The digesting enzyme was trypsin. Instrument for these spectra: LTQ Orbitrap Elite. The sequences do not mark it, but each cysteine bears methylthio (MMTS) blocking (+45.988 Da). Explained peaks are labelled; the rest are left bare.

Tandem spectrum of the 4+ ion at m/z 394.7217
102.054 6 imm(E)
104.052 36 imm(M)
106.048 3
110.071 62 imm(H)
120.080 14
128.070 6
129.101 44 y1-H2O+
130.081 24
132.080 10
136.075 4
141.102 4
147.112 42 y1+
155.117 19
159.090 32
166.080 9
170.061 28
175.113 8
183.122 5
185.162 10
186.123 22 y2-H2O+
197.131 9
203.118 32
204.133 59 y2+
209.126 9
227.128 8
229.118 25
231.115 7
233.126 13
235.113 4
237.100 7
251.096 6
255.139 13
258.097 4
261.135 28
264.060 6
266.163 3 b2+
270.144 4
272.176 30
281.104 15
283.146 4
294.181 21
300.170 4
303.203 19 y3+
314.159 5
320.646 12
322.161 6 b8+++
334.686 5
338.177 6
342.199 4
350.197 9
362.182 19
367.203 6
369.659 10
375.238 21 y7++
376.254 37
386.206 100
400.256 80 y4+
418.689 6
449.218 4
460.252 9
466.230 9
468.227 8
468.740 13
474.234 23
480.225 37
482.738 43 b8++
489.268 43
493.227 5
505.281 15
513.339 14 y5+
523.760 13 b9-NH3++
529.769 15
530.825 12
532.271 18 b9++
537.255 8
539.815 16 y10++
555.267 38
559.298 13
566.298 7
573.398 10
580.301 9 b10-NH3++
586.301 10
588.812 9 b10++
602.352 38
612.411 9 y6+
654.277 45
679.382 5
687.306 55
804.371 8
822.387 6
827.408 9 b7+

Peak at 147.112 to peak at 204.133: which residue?
Delta = 57.021; match: glycine (G) (residue mass 57.021).

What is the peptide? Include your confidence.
{"KHTMESLHVIPVGK": "near certain"}

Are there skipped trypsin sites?
Uncut after K1; total 1.